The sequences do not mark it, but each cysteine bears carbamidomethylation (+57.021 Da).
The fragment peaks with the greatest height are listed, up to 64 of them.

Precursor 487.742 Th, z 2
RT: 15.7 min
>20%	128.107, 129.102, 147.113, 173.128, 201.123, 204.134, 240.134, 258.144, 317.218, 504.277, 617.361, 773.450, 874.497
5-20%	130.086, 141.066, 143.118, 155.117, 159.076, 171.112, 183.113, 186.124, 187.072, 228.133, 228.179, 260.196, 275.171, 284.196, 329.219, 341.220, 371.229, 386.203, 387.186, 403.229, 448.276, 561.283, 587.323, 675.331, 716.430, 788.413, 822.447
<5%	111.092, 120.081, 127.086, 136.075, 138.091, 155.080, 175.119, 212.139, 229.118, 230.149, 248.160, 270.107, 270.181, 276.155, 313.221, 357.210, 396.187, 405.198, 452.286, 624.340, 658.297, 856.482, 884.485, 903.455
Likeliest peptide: ADLNGVEEK (99%)
Modified residues: none
Calculated monoisotopic mass: 973.4716 Da
Explained intensity: 19%
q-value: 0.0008
From protein: Pro-epidermal growth factor (EGF, F7B762)
Protein positions: 185-193
Species: Equus caballus
Residues whose order the peaks leave open: A1-D2, G5-V6
Assigned peaks: 129.102 (y1-H2O), 130.086 (y1-NH3), 147.113 (y1), 159.076 (a2), 187.072 (b2), 258.144 (y2-H2O), 276.155 (y2), 386.203 (y7-NH3 2+), 387.186 (y3-H2O), 396.187 (b4-H2O), 405.198 (y3), 561.283 (y5), 658.297 (y6-NH3), 675.331 (y6), 788.413 (y7)
Likely also present: VTGVITQGAK, charge 2, m/z 487.29; its peaks: 201.123 (b2), 275.171 (y3), 357.210 (b4), 403.229 (y4), 504.277 (y5), 617.361 (y6), 716.430 (y7), 773.450 (y8), 874.497 (y9)

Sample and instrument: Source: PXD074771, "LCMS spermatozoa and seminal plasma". Sample from Equus caballus. Ejaculates separated into seminal plasma and sperm pellet; proteins digested and analysed by Vanquish nanoLC with Orbitrap Exploris 240 in DDA mode; Sequest HT search against horse UniProt proteome, 1% FDR. Sample details: material: seminal plasma. Digest: trypsin. How were the ions fragmented? By HCD.